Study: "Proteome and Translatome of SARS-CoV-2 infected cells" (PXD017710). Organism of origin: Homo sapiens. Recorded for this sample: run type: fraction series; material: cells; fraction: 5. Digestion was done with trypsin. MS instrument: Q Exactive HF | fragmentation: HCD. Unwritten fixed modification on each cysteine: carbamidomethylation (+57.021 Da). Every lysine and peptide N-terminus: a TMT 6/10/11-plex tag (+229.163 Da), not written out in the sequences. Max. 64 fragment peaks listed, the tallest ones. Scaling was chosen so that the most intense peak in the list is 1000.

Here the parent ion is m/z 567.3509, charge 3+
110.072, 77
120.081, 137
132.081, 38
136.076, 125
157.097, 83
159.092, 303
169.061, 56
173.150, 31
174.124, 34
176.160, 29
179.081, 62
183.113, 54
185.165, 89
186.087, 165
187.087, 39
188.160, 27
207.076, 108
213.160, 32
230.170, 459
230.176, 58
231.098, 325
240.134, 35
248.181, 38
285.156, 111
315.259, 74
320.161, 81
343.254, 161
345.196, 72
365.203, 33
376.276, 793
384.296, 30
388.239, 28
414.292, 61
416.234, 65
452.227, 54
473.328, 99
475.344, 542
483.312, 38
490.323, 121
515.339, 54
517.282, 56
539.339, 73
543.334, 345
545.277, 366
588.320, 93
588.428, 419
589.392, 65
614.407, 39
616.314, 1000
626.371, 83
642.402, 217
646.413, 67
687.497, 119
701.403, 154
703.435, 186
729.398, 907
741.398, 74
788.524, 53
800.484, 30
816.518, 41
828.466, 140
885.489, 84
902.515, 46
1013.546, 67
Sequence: DAEALVGQVLVK
Est. probability: 99%
PTMs: only the fixed ones | Formula: C71[13C]8H136N16[15N]2O22 | Precursor error: +1.4 ppm | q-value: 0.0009 | From protein: Conserved oligomeric Golgi complex subunit 2 (COG2, Q14746) | Protein's organism: Homo sapiens | Measured neutral mass: 1699.031 Da
Peak labels: {"y1 +K": 376.276, "y2 +V": 475.344, "y3 +L": 588.428, "y4 +V": 687.497, "b1 +D": 345.196, "b2 +A": 416.234, "b3 +E": 545.277, "b4 +A": 616.314, "b5 +L": 729.398, "b6 +V": 828.466, "b7 +G": 885.489, "b8 +Q": 1013.546, "a2": 388.239, "a3": 517.282, "a4": 588.320, "a5": 701.403, "int VG": 157.097, "int LV-CO": 185.165, "int GQ": 186.087, "int LV": 213.160, "int VGQ": 285.156, "intact tag": 230.170}